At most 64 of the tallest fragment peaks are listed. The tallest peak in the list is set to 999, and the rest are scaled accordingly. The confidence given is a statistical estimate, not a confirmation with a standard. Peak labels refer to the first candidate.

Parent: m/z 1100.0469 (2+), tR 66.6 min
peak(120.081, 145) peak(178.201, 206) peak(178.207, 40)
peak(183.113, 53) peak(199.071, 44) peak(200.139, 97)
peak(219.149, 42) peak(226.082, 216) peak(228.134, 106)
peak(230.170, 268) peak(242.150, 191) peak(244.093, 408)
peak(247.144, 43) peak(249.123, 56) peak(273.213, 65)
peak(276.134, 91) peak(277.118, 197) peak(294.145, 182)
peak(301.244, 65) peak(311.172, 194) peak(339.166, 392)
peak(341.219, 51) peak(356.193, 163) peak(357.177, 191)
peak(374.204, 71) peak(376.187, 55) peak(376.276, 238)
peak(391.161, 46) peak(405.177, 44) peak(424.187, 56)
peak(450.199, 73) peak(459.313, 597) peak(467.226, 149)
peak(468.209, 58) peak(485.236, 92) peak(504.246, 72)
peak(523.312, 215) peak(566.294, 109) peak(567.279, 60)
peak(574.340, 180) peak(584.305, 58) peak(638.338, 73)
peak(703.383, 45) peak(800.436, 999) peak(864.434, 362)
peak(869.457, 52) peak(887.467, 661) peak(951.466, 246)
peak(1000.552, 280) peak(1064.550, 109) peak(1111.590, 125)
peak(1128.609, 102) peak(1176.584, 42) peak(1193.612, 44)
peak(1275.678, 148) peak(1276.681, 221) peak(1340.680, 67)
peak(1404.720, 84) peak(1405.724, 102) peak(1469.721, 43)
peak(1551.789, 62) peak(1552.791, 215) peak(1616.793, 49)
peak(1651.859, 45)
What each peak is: 120.08 immonium F, 226.08 b2-H2O, 230.17 whole tag, 244.09 b2, 339.17 b3-H2O, 341.22 LQV internal, 356.19 NLQ internal, 357.18 b3, 376.19 VFE internal, 376.28 y1, 405.18 EFQ internal, 424.19 FEF internal, 459.31 y2-CH4SO, 467.23 b4-H2O, 468.21 b4-NH3, 485.24 b4, 504.25 QVFE internal, 523.31 y2, 566.29 b5-H2O, 567.28 b5-NH3, 574.34 y3-CH4SO, 584.31 b5, 638.34 y3, 703.38 y4-CH4SO, 800.44 y5-CH4SO, 864.43 y5, 887.47 y6-CH4SO, 951.47 y6, 1000.55 y7-CH4SO, 1064.55 y7, 1128.61 y8-CH4SO, 1275.68 y9-CH4SO, 1276.68 y9-CH4SO isotope, 1404.72 y10-CH4SO, 1405.72 y10-CH4SO isotope, 1551.79 y11-CH4SO
Matches:
1. ENLQVFEFQLSPEDM(+15.99)K(+229.16) (99%)
Modifications: oxidation on M15 and a TMT 6/10/11-plex tag on K16 | Molecular formula: C95[13C]4H152N21[15N]O32S | Theoretical neutral mass: 2198.0768 Da | Intensity explained: 74% | Cleavages seen: 10 of 15 | From protein: Aldo-keto reductase family 1, member C12 (Akr1c12, Q91X42) | Residues: 279-294 | Taxon: Mus musculus | Residues whose order the peaks leave open: E1-N2, F6-Q9, P12-E13

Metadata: The sample is from Mus musculus. Conditions of this sample: run type: fraction series; material: liver; genotype: Hlcs floxed; time: 24 h fasted; tmt mix: eGFP-injected control and iCre-injected Hlcs liver knockout; fraction: 17. Proteins were subjected to digestion with trypsin. Spectra were acquired by HCD fragmentation; the instrument was Orbitrap Fusion Lumos.